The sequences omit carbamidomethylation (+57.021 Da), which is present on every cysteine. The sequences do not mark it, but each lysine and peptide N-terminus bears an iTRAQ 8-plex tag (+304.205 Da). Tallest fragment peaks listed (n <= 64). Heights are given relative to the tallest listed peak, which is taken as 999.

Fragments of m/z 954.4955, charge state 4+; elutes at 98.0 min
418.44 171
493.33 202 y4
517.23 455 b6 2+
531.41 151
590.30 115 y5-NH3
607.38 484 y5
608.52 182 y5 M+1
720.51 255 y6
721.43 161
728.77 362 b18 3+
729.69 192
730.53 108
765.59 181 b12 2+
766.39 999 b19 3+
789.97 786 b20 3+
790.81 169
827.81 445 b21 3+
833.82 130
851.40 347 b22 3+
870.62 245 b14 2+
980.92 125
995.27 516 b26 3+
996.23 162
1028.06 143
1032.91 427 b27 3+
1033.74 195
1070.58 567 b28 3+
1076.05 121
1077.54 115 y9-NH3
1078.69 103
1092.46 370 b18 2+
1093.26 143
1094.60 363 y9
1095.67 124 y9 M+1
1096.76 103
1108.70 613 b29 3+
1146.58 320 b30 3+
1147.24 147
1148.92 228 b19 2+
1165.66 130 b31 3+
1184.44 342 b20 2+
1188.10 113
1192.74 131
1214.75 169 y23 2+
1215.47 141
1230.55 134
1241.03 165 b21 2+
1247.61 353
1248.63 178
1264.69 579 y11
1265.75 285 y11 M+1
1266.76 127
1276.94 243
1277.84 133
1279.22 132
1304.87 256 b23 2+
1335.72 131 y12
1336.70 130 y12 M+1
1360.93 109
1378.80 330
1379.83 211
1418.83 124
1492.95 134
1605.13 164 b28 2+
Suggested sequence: RREDGDPDAAAAPLQDAELALAGINM[+15.9949]LLNNGFR
Match confidence: high
Mods: oxidation on M26
Source protein: Tetratricopeptide repeat domain 39C (Ttc39c, A0A0G2JXC8)
Position in protein: 11-43
Observed mass: 3813.953 Da
Order not shown by the fragments: R1-D6, P7-A10, P13-L14, Q15-E18, N25-M26, F32-R33

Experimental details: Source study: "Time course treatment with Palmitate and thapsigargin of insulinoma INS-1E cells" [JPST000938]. The material is from Rattus rattus. The sample: material: INS-1E insulinoma cells; strain: INS-1E. For digestion, trypsin was used. The instrument in this experiment was LTQ Orbitrap Velos; ions were fragmented by CID. Fragment masses are of low resolution, good to about 0.5 m/z.